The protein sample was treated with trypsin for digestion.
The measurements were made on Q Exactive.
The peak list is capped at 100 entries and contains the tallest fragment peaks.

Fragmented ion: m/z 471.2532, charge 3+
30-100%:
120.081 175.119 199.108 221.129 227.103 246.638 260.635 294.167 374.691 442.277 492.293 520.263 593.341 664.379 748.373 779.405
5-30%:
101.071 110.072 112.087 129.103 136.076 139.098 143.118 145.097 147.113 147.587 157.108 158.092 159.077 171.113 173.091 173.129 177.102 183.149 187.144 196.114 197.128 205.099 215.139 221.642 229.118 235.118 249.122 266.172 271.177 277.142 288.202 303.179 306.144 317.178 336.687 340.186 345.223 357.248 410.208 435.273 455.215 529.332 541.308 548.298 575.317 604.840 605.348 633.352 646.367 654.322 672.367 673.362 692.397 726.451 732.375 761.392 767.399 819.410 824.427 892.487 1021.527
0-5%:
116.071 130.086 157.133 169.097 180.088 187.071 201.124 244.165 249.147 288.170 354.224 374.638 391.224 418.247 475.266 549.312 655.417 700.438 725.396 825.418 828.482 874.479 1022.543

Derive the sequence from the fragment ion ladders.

The precursor's neutral mass is 1410.738 Da, given m/z 471.2532 and charge 3+.

y series from the C-terminal end, starting value H2O + H+ (19.018):
y1 175.119: +156.101 = R
y2 288.202: +113.083 = L/I
y3 435.273: +147.071 = F
y4 492.293: +57.020 = G
y5 593.341: +101.048 = T
y6 664.379: +71.038 = A
y7 779.405: +115.026 = D
y8 892.487: +113.082 = L/I
y9 1021.527: +129.040 = E
Between the last y ion and the whole peptide (MH+): 390.22 = residues left unassigned

Beginning at a proton (1.007), read the b ions from the N-terminus:
b2 294.167: +293.160 = a gap, perhaps H + R
b3 391.224: +97.057 = P
b4 520.263: +129.039 = E
b5 633.352: +113.089 = L/I
b6 748.373: +115.021 = D
b7 819.410: +71.037 = A

From these steps alone: {293.160}PELDATGFLR. L stands for leucine or isoleucine, which have the same mass.

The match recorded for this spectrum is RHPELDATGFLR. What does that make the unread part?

RH weighs 293.160, for the gap of 293.160.
Calculated mass 1410.737 Da; observed 1410.738 Da.

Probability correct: 0.99
Peak labels: 110.072 -> imm(H), 112.087 -> imm(R-NH3), 120.081 -> imm(F), 145.097 -> int(AT-CO), 147.587 -> b2^2, 157.108 -> y1-H2O, 158.092 -> y1-NH3, 159.077 -> int(TG), 173.091 -> int(AT), 175.119 -> y1, 177.102 -> int(GF-CO), 187.071 -> int(DA), 196.114 -> b3^2, 199.108 -> int(PE-CO), 201.124 -> int(LD-CO), 205.099 -> int(GF), 227.103 -> int(PE), 229.118 -> int(LD), 235.118 -> int(HP), 260.635 -> b4^2, 266.172 -> a2, 271.177 -> y2-NH3, 277.142 -> b2-NH3, 288.170 -> y5-H2O^2, 288.202 -> y2, 294.167 -> b2, 306.144 -> int(TGF), 317.178 -> b5^2, 340.186 -> int(PEL), 374.691 -> b6^2, 391.224 -> b3, 410.208 -> b7^2, 418.247 -> y3-NH3, 435.273 -> y3, 455.215 -> int(PELD), 475.266 -> y4-NH3, 492.293 -> y4, 520.263 -> b4, 593.341 -> y5, 605.348 -> a5, 633.352 -> b5, 646.367 -> y6-H2O, 664.379 -> y6, 748.373 -> b6, 761.392 -> y7-H2O, 779.405 -> y7, 819.410 -> b7, 874.479 -> y8-H2O, 892.487 -> y8, 1021.527 -> y9